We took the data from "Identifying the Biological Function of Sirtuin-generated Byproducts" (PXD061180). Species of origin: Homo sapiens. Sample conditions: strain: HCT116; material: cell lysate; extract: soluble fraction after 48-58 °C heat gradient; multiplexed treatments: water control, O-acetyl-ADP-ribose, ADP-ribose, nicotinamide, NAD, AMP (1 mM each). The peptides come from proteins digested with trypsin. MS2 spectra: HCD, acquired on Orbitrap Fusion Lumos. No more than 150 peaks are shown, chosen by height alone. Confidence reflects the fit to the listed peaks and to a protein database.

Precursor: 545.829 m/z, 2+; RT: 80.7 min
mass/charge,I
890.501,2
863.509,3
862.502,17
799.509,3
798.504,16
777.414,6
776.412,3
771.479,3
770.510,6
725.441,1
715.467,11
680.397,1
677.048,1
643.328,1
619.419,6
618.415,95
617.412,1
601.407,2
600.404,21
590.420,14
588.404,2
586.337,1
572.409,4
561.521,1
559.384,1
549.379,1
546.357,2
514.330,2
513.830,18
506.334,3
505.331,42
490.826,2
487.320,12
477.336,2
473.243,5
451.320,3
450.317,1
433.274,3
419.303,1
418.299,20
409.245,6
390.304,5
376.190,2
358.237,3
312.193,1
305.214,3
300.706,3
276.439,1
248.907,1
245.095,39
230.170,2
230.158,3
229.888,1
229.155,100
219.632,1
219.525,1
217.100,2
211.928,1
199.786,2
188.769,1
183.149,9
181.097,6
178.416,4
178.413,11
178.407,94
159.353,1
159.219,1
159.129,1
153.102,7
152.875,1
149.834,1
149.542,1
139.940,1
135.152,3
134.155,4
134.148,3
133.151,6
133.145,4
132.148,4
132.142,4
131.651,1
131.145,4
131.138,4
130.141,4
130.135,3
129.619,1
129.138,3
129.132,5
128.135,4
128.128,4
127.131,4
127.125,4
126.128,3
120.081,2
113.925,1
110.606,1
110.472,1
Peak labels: 229.155: y(2); 376.190: y(3); 473.243: y(4); 418.299: b(1); 505.331: b(2); 618.415: b(3); 715.467: b(4); 862.502: b(5); 312.193: y(3)-CH4SO; 409.245: y(4)-CH4SO; 487.320: b(2)-H2O; 600.404: b(3)-H2O; 798.504: b(5)-CH4SO; 390.304: a(1); 477.336: a(2); 590.420: a(3); 513.830: p-CH4SO^2; 217.100: int PM[+15.9949]-CO; 245.095: int PM[+15.9949]; 305.214: cleaved tag; 126.128: reporter ion; 127.125: reporter ion; 127.131: reporter ion; 128.128: reporter ion; 128.135: reporter ion; 129.132: reporter ion; 129.138: reporter ion; 130.135: reporter ion; 130.141: reporter ion; 131.138: reporter ion; 131.145: reporter ion; 132.142: reporter ion; 132.148: reporter ion; 133.145: reporter ion; 133.151: reporter ion; 134.148: reporter ion; 134.155: reporter ion; 135.152: reporter ion; 230.158: y(2) M+1; 419.303: b(1) M+1; 506.334: b(2) M+1; 514.330: p-CH4SO^2 M+1; 601.407: b(3)-H2O M+1; 619.419: b(3) M+1; 799.509: b(5)-CH4SO M+1; 863.509: b(5) M+1
Possible sequences:
#1 [+304.2071]-LSLPM[+15.9949]PI | 98%
Elemental formula: C44[13C]7H88N8[15N]2O13S
Matched intensity: 71%
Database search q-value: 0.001
Neutral mass: 1089.643 Da
Residues whose order the peaks leave open: P6-I7